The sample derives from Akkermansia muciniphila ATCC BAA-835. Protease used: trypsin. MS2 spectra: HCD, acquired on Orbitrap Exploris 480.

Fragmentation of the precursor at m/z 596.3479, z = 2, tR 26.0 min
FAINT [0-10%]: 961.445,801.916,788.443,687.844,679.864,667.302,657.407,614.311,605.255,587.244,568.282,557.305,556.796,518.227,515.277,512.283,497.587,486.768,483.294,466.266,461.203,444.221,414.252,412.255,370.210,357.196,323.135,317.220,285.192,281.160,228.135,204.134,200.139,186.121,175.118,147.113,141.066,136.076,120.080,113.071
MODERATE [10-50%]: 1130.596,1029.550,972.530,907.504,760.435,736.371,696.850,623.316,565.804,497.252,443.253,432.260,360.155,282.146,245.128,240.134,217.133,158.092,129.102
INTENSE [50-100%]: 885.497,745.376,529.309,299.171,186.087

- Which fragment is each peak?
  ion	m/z
F immonium	120.080
a2	129.102
y1	147.113
y2	204.134
b3	285.192
y3	317.220
b4-H2O	414.252
b4	432.260
b5-NH3	512.283
b5	529.309
y7	760.435
y8	907.504

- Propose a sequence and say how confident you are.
  VGKFPFQAIGK
Match confidence: 99%
Likely interfering peptide: NAIPFDTGSPMKPSGIR (3+), giving y1 175.118, b2 186.087, b3 299.171, y6 657.407, y7 788.443, y8 885.497, y9 972.530, y10 1029.550, y11 1130.596